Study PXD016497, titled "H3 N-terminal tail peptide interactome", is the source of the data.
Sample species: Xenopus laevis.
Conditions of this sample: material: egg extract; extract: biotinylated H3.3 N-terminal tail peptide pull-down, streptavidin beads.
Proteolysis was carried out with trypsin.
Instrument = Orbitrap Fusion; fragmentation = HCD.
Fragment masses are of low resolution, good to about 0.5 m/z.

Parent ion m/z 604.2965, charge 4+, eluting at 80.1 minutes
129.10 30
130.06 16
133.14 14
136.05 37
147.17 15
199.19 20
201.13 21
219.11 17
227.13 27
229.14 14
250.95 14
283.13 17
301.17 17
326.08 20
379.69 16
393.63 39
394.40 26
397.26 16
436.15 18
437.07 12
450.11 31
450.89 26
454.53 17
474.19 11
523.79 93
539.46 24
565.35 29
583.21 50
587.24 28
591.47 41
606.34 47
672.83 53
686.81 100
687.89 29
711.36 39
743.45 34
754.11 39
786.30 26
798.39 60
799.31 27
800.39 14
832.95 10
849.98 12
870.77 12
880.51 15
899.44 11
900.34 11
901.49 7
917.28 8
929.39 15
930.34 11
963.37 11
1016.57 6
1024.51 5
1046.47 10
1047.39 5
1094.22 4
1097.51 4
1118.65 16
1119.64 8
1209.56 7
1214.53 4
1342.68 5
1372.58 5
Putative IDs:
1. DERTFHIFYYLMSGAGEHLK, probability 0.99
Modified residues: none | Elemental formula: C111H160N28O31S | Monoisotopic mass: 2413.1525 Da | Share of listed intensity explained: 54% | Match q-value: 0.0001 | Neutral mass: 2413.157 Da | Stretches of unproven order: D1-R3, T4-H6, G14-A15, G16-E17, H18-L19
Interpreted peaks: 147.17 = y1, 397.26 = y3, 199.19 = y3(2+), 583.21 = y5, 711.36 = y7, 798.39 = y8, 929.39 = y9, 201.13 = b3(2+), 786.30 = b6, 393.63 = b6(2+), 899.44 = b7, 450.11 = b7(2+), 1046.47 = b8, 523.79 = b8(2+), 1209.56 = b9, 1372.58 = b10, 686.81 = b10(2+), 743.45 = b11(2+), 129.10 = y1-18, 565.35 = y5-18, 1024.51 = y10-18, 227.13 = b2-18, 474.19 = a4, 136.05 = imm. Y, 799.31 = y8 isotope, 930.34 = y9 isotope, 1047.39 = b8 isotope